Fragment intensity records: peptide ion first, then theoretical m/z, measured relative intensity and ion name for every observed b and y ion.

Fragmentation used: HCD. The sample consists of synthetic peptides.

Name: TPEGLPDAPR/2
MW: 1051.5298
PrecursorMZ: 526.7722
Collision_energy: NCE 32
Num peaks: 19
175.119 3 y1
199.108 23 b2
272.172 4 y2
278.148 9 y5++
328.150 7 b3
334.690 1 y6++
343.209 34 y3
363.201 1 y7++
385.172 13 b4
458.236 4 y4
476.248 43 y9++
498.256 9 b5
555.289 100 y5
668.373 7 y6
710.336 1 b7
725.394 39 y7
781.373 1 b8
854.437 30 y8
951.489 4 y9

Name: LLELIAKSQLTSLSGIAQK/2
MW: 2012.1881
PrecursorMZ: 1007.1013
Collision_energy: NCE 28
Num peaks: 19
147.113 12 y1
227.175 18 b2
346.208 63 y3
356.218 77 b3
469.302 94 b4
516.314 17 y5
582.386 24 b5
603.346 25 y6
653.423 20 b6
716.412 47 y14++
716.430 47 y7
803.462 42 y8
829.496 48 y16++
894.017 21 y17++
904.510 45 y9
1017.594 39 y10
1232.684 100 y12
1360.779 37 y13
1431.817 64 y14

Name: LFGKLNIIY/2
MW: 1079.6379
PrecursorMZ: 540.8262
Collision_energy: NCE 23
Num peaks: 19
182.081 39 y1
261.160 13 b2
295.165 15 y2
318.181 1 b3
337.205 1 b6++
393.747 21 b7++
408.249 1 y3
446.276 1 b4
450.289 29 b8++
484.284 1 y8++
522.292 1 y4
559.360 1 b5
635.376 1 y5
673.403 5 b6
763.471 1 y6
786.487 100 b7
820.493 33 y7
899.571 41 b8
967.561 8 y8